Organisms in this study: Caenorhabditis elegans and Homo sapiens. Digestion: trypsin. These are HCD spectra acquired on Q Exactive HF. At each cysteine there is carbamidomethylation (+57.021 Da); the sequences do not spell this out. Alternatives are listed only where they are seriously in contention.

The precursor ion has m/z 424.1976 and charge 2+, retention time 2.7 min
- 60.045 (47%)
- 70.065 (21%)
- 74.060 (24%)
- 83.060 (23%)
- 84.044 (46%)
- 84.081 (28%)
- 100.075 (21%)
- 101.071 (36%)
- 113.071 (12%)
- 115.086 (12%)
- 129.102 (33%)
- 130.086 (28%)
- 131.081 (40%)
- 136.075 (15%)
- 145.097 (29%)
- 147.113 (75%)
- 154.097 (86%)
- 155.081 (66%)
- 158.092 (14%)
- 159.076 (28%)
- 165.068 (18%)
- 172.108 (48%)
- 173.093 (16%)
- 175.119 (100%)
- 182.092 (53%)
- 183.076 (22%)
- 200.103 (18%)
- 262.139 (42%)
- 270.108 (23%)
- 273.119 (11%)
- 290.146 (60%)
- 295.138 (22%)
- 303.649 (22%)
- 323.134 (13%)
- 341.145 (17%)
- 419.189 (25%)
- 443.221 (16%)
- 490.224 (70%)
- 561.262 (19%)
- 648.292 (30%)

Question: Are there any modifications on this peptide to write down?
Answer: None.

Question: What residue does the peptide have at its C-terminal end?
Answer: Arginine, R.

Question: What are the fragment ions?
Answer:
* 175.119 = y1
* 490.224 = y4
* 290.146 = y2
* 182.092 = b2-18
* 172.108 = a2
* 60.045 = immonium S
* 84.044 = immonium E-18
* 131.081 = int(AS-28)
* 101.071 = a1
* 648.292 = y6
* 159.076 = int(AS)
* 419.189 = y3
* 270.108 = b3-17
* 183.076 = b2-17
* 561.262 = y5
* 200.103 = b2
* 341.145 = b4-17
* 158.092 = y1-17
* 273.119 = y2-17

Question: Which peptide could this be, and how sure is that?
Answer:
* QASAAEDR | 99%

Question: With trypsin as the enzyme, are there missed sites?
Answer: None.

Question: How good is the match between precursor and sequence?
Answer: The theoretical m/z is 424.1989, which gives an error of -3.0 ppm.

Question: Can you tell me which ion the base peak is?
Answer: The ion at m/z 175.119 is y1, corresponding to the last residue (R), charge 1+.